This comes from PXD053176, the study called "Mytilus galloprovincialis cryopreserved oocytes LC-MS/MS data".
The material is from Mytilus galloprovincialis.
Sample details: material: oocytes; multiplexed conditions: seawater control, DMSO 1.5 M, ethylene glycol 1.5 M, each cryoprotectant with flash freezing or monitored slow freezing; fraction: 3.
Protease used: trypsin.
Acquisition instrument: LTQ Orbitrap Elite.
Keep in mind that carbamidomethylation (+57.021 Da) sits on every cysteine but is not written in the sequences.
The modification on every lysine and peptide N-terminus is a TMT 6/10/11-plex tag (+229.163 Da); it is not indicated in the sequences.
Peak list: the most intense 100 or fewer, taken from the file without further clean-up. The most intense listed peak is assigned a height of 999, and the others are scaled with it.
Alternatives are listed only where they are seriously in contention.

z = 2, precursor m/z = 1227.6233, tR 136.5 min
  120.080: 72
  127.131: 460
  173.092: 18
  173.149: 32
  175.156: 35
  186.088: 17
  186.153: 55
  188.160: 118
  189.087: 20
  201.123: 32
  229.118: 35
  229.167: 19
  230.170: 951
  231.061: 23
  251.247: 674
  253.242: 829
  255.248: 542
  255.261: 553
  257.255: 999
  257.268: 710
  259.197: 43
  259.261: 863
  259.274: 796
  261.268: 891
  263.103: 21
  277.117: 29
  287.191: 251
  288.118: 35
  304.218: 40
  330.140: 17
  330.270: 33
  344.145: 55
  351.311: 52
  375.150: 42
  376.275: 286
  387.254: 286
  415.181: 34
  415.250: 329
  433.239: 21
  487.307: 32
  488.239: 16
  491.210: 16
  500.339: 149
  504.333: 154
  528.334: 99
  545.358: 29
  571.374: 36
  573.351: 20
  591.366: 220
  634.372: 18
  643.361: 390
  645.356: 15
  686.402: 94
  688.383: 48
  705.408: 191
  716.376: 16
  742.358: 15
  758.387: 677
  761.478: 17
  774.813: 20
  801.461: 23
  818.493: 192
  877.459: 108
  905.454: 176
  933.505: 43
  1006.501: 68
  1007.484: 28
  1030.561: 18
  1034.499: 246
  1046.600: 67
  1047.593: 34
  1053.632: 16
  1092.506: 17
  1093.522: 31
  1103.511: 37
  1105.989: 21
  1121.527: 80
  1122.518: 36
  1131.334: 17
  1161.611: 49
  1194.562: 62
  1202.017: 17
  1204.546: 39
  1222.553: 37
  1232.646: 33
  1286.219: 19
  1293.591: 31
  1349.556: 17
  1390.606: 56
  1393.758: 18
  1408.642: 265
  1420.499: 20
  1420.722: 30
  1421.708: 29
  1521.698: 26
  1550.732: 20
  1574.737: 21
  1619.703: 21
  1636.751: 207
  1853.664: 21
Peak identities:
| m/z | ion |
|---|---|
| 230.170 | tag ion |
| 758.387 | b5 |
| 127.131 | reporter |
| 643.361 | b4 |
| 415.250 | b2 |
| 376.275 | y1 |
| 387.254 | a2 |
| 1408.642 | b11 |
| 287.191 | b1 |
| 1034.499 | b7 |
| 591.366 | y3 |
| 1636.751 | b13 |
| 818.493 | y5 |
| 705.408 | y4 |
| 905.454 | b6 |
| 504.333 | y2 |
| 500.339 | a3 |
| 877.459 | a6 |
| 528.334 | b3 |
| 1121.527 | b8 |
| 120.080 | immonium F |
| 1006.501 | a7 |
| 1046.600 | y7 |
| 344.145 | internal-LDD |
| 688.383 | y4-17 |
| 259.197 | a1 |
| 375.150 | internal-STAD |
| 1103.511 | b8-18 |
| 288.118 | internal-TAD |
| 415.181 | internal-ADID |
| 487.307 | y2-17 |
| 801.461 | y5-17 |
| 573.351 | y3-18 |
| 330.140 | internal-NSQ |
| 491.210 | internal-LDDF |
Suggested sequence: GQLDDFESTADIDINSQK
Posterior probability: 99%
Mods: only the fixed ones
Molecular formula: C99[13C]8H170N24[15N]2O39
Calculated mass: 2453.2328 Da
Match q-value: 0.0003
Protein match: VWFD domain-containing protein (MGAL_10B092382A, A0A8B6HNF8)
Protein's organism: Mytilus galloprovincialis
Order not fixed by the main ion series: T9-D11, I12-D13